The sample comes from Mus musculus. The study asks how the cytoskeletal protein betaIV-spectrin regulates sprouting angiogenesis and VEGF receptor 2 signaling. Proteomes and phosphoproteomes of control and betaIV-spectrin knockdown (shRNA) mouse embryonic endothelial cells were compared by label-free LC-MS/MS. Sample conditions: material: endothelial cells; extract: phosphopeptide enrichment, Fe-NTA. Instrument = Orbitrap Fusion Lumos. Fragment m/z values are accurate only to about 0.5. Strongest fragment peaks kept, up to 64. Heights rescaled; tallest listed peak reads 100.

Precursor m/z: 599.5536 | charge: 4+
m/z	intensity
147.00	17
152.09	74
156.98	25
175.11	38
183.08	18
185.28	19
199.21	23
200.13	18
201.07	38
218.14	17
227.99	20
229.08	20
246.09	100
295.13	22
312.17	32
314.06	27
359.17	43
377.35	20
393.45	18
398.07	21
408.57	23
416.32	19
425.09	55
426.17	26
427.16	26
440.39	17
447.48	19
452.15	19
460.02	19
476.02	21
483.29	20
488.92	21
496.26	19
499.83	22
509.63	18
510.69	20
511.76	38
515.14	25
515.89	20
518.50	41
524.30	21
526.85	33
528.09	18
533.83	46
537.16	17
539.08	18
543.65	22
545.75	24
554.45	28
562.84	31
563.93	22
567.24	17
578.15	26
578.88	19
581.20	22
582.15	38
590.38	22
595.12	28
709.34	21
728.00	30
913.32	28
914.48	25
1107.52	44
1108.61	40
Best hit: MNILSSQS[Phospho]PLHPSTLNAVIHR, fair; or MNILSS[Phospho]QSPLHPSTLNAVIHR, speculative; or MNILS[Phospho]SQSPLHPSTLNAVIHR, speculative
Positional isomers that this scan does not fully resolve.
Source protein: Growth factor receptor-bound protein 10 (Grb10, Q60760)
Organism: Mus musculus
Ion assignments (top candidate):
ion	m/z
y1+	175.11
a2+	218.14
b2+	246.09
y2-NH3+	295.13
y2+	312.17
b3+	359.17
y3+	425.09
y4+	524.30
y10++	554.45
b10-H2O++	567.24
y6+	709.34
y13++ or b13-H2O++	728.00
y10+	1107.52